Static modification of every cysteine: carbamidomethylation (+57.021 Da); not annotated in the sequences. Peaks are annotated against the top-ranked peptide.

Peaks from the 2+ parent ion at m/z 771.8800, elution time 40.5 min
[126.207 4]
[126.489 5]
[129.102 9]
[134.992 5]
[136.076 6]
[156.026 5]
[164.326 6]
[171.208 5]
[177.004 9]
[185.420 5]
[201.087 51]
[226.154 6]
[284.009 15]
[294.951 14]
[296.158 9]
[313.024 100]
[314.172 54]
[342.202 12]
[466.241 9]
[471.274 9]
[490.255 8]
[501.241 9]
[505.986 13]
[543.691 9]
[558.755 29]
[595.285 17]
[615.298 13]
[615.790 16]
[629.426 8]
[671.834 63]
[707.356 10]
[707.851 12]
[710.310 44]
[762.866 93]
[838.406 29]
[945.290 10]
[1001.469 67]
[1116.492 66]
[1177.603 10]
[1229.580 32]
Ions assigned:
466.24,y4+
595.29,y5+
710.31,y6+
838.41,y7+
1001.47,y8+
501.24,y8++
1116.49,y9+
558.76,y9++
1229.58,y10+
615.30,y10++
671.83,y11++
707.36,y12++
201.09,b2+
314.17,b3+
296.16,b3-H2O+
762.87,precursor-H2O++
342.20,internal-LLD
136.08,Y immonium
Matches:
1. EALLDYKDEFSGR [90%]
Mods: none; Chemical formula: C68H103N17O24; Theoretical neutral mass: 1541.7362 Da; Error: +6.0 ppm

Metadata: The sample was sourced from Homo sapiens. The digesting enzyme was trypsin. Fragmentation was carried out by HCD.